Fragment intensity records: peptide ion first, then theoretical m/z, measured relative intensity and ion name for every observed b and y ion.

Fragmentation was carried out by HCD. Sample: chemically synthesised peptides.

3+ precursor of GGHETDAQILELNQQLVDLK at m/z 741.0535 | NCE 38
[147.113,31%] (y1)
[252.109,18%] (b3)
[260.197,45%] (y2)
[334.635,13%] (b7 2+)
[375.224,37%] (y3)
[381.152,24%] (b4)
[398.665,14%] (b8 2+)
[455.207,11%] (b9 2+)
[474.292,22%] (y4)
[482.199,11%] (b5)
[511.749,3%] (b10 2+)
[576.270,2%] (b11 2+)
[587.376,19%] (y5)
[597.226,24%] (b6)
[668.263,38%] (b7)
[715.435,9%] (y6)
[796.322,100%] (b8)
[843.493,6%] (y7)
[909.406,42%] (b9)
[957.536,18%] (y8)
[1022.490,7%] (b10)
[1070.620,8%] (y9)
[1151.533,10%] (b11)
[1199.663,10%] (y10)
[1264.617,1%] (b12)
[1312.747,4%] (y11)

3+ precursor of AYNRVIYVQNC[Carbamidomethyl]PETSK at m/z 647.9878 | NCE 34
[147.113,17%] (y1)
[234.145,16%] (y2)
[235.108,4%] (b2)
[253.130,3%] (b4 2+)
[281.148,3%] (y5 2+)
[302.664,3%] (b5 2+)
[335.193,31%] (y3)
[359.206,6%] (b6 2+)
[361.163,3%] (y6 2+)
[440.737,5%] (b7 2+)
[464.235,8%] (y4)
[482.214,3%] (y8 2+)
[505.252,28%] (b4)
[561.288,100%] (y5)
[604.320,37%] (b5)
[611.322,1%] (b10 2+)
[691.338,3%] (b11 2+)
[717.404,84%] (b6)
[721.319,26%] (y6)
[797.406,2%] (y13 2+)
[835.361,46%] (y7)
[854.428,4%] (y14 2+)
[880.468,93%] (b7)
[963.420,17%] (y8)
[979.536,32%] (b8)
[1062.488,8%] (y9)
[1107.595,8%] (b9)
[1221.637,4%] (b10)
[1225.552,3%] (y10)
[1437.704,1%] (y12)

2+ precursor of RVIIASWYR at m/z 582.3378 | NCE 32
[175.119,100%] (y1)
[256.177,7%] (b2)
[277.195,2%] (b5 2+)
[338.182,7%] (y2)
[369.261,7%] (b3)
[413.750,3%] (b7 2+)
[482.345,12%] (b4)
[524.262,5%] (y3)
[611.294,11%] (y4)
[640.414,46%] (b6)
[682.331,23%] (y5)
[795.415,28%] (y6)
[826.493,65%] (b7)
[908.499,48%] (y7)
[989.557,39%] (b8)
[1007.567,66%] (y8)

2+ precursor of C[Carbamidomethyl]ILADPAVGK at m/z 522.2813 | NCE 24
[147.113,1%] (y1)
[204.134,8%] (y2)
[274.122,55%] (b2)
[303.203,2%] (y3)
[374.240,1%] (y4)
[385.724,2%] (y8 2+)
[387.206,15%] (b3)
[442.266,1%] (y9 2+)
[458.243,4%] (b4)
[471.293,27%] (y5)
[573.270,7%] (b5)
[586.320,13%] (y6)
[657.357,39%] (y7)
[741.360,1%] (b7)
[770.441,100%] (y8)
[840.428,3%] (b8)
[883.525,3%] (y9)
[897.450,1%] (b9)

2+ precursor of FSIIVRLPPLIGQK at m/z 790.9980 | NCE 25
[147.113,39%] (y1)
[235.108,10%] (b2)
[275.171,13%] (y2)
[332.193,87%] (y3)
[348.192,9%] (b3)
[445.277,26%] (y4)
[461.276,10%] (b4)
[560.864,13%] (y10 2+)
[568.863,15%] (b10 2+)
[617.406,15%] (y11 2+)
[625.405,17%] (b11 2+)
[673.948,25%] (y12 2+)
[716.445,15%] (b6)
[717.464,17%] (y13 2+)
[717.945,23%] (b13 2+)
[752.466,100%] (y7)
[829.529,81%] (b7)
[865.551,17%] (y8)
[1021.652,19%] (y9)
[1120.720,25%] (y10)
[1136.719,36%] (b10)
[1233.804,12%] (y11)
[1249.803,63%] (b11)
[1306.825,28%] (b12)
[1434.883,31%] (b13)

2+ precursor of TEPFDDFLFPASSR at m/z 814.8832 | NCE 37
[175.119,24%] (y1)
[231.098,15%] (b2)
[262.151,6%] (y2)
[349.183,6%] (y3)
[420.220,5%] (y4)
[517.273,100%] (y5)
[664.341,73%] (y6)
[777.425,45%] (y7)
[924.494,43%] (y8)
[1039.521,36%] (y9)
[1154.548,40%] (y10)
[1301.616,23%] (y11)
[1398.669,17%] (y12)

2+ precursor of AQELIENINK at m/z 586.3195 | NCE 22
[147.113,6%] (y1)
[200.103,100%] (b2)
[261.156,15%] (y2)
[329.146,46%] (b3)
[365.708,1%] (y6 2+)
[374.240,4%] (y3)
[422.250,1%] (y7 2+)
[442.230,31%] (b4)
[486.772,3%] (y8 2+)
[488.283,16%] (y4)
[550.801,10%] (y9 2+)
[555.314,17%] (b5)
[617.325,45%] (y5)
[684.356,5%] (b6)
[730.409,44%] (y6)
[798.399,2%] (b7)
[843.493,34%] (y7)
[911.483,5%] (b8)
[972.536,82%] (y8)
[1025.526,2%] (b9)

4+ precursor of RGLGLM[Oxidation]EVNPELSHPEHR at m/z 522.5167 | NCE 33
[175.119,20%] (y1)
[249.163,1%] (b5 2+)
[269.640,8%] (y4 2+)
[312.178,27%] (y2)
[322.681,25%] (b6 2+)
[327.214,3%] (b3)
[338.170,6%] (y5 2+)
[367.853,16%] (y9 3+)
[381.686,4%] (y6 2+)
[384.235,25%] (b4)
[387.202,12%] (b7 2+)
[438.228,18%] (y7 2+)
[441.220,4%] (y3)
[497.319,100%] (b5)
[502.749,13%] (y8 2+)
[538.273,78%] (y4)
[551.275,94%] (y9 2+)
[608.297,44%] (y10 2+)
[644.355,35%] (b6)
[657.831,11%] (y11 2+)
[675.332,20%] (y5)
[722.352,6%] (y12 2+)
[762.364,37%] (y6)
[773.397,64%] (b7)
[775.393,6%] (b14 2+)
[872.466,8%] (b8)
[875.448,31%] (y7)
[986.509,5%] (b9)
[1004.491,8%] (y8)
[1101.544,8%] (y9)

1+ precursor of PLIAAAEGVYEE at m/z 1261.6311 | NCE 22
[211.144,2%] (b2)
[277.103,1%] (y2)
[324.228,4%] (b3)
[395.265,7%] (b4)
[440.166,3%] (y3)
[466.302,13%] (b5)
[537.340,22%] (b6)
[596.256,1%] (y5)
[666.382,42%] (b7)
[723.404,34%] (b8)
[725.299,7%] (y6)
[796.336,11%] (y7)
[822.472,100%] (b9)
[867.373,8%] (y8)
[938.410,7%] (y9)
[985.535,40%] (b10)
[1051.494,2%] (y10)
[1114.578,37%] (b11)

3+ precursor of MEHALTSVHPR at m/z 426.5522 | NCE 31
[175.119,55%] (y1)
[205.119,41%] (y3 2+)
[254.653,6%] (y4 2+)
[261.090,11%] (b2)
[272.172,100%] (y2)
[298.169,14%] (y5 2+)
[348.693,15%] (y6 2+)
[398.149,17%] (b3)
[409.231,65%] (y3)
[440.754,9%] (y8 2+)
[469.186,11%] (b4)
[508.299,12%] (y4)
[509.283,49%] (y9 2+)
[582.270,21%] (b5)
[595.331,31%] (y5)
[696.379,32%] (y6)
[770.350,8%] (b7)
[809.463,20%] (y7)
[880.500,17%] (y8)